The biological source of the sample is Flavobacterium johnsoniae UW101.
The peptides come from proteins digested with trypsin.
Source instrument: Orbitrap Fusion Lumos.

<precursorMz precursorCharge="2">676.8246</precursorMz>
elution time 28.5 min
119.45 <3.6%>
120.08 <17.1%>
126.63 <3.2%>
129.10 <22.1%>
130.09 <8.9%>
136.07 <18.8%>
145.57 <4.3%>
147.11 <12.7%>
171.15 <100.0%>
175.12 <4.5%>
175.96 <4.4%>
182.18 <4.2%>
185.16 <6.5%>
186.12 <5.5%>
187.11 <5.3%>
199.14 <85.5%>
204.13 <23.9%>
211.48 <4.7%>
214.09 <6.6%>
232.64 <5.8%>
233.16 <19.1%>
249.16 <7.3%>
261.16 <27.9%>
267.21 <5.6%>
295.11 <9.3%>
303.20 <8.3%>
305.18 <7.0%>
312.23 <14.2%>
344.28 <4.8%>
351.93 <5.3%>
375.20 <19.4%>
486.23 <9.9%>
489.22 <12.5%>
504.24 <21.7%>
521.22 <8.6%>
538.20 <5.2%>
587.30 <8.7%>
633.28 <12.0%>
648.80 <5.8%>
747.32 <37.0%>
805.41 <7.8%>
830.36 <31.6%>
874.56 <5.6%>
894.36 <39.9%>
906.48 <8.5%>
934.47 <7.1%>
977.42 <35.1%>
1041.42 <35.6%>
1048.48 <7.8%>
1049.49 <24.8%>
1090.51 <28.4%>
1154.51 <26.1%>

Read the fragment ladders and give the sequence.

Neutral mass 1351.635 Da (precursor m/z 676.8246, 2+).

From the C-terminus, the y series, with water plus one proton (19.018) as its origin:
y1 147.11: +128.09 = K
y2 204.13: +57.02 = G
y3 261.16: +57.03 = G
y4 375.20: +114.04 = N
y5 504.24: +129.04 = E
y6 633.28: +129.04 = E
y7 747.32: +114.04 = N
y8 894.36: +147.04 = M(+15.99)
y9 1041.42: +147.06 = F
y10 1154.51: +113.09 = L/I
Last y ion to MH+: 198.13 = tentatively V + V

Take a proton (1.007) as the start and read the b series from the N-terminus:
b2 199.14: +198.13 = tentatively V + V
b3 312.23: +113.09 = L/I

Result: <198.13>LFM(ox)NEENGGK, incomplete where a mass is shown. L stands for leucine or isoleucine, which have the same mass.

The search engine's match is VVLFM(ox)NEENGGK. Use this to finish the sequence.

198.13: VV, 198.137 by calculation
The whole peptide comes to 1351.644 Da, against 1351.635 measured.

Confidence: 99%
Assignments:
mz,ion
147.11,y1
204.13,y2
261.16,y3
375.20,y4
504.24,y5
633.28,y6
747.32,y7
894.36,y8
1041.42,y9
521.22,y9^2
1154.51,y10
199.14,b2
312.23,b3
129.10,y1-H2O
130.09,y1-NH3
186.12,y2-H2O
187.11,y2-NH3
486.23,y5-H2O
830.36,y8-CH4SO
977.42,y9-CH4SO
489.22,y9-CH4SO^2
1090.51,y10-CH4SO
171.15,a2
295.11,internal FM(ox)
538.20,internal FM(ox)NE
120.08,immonium F